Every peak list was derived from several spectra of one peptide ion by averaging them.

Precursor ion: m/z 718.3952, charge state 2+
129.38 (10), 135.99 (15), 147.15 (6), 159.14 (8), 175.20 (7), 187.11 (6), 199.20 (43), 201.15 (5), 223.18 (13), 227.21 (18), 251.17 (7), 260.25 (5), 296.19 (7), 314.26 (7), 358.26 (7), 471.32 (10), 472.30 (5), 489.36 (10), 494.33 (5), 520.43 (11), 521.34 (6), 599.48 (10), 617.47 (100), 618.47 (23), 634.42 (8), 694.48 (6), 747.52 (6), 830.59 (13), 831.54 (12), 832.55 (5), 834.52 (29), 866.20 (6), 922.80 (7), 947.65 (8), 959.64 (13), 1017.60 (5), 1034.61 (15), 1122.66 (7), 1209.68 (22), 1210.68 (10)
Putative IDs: {"LLSYENVPPYLK": 0.99}
Theoretical neutral mass: 1434.7759 Da; Share of listed intensity explained: 62%
Labelled peaks:
129.38 10 n/a
135.99 15 imm. Y
147.15 6 y1
159.14 8 n/a
175.20 7 n/a
187.11 6 n/a
199.20 43 a2
201.15 5 n/a
223.18 13 n/a
227.21 18 b2
251.17 7 n/a
260.25 5 y2
296.19 7 b3-H2O
314.26 7 b3
358.26 7 n/a
471.32 10 y8-H2O++
472.30 5 n/a
489.36 10 n/a
494.33 5 n/a
520.43 11 y4
521.34 6 n/a
599.48 10 y5-H2O
617.47 100 y5
618.47 23 y5 M+1
634.42 8 n/a
694.48 6 n/a
747.52 6 n/a
830.59 13 y7
831.54 12 n/a
832.55 5 n/a
834.52 29 n/a
866.20 6 n/a
922.80 7 n/a
947.65 8 n/a
959.64 13 y8
1017.60 5 n/a
1034.61 15 n/a
1122.66 7 y9
1209.68 22 y10
1210.68 10 y10 M+1

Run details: The sample analysed here came from Zea mays. Fragmentation mode: HCD. Fragments were measured at unit resolution, so match them within 0.5 m/z.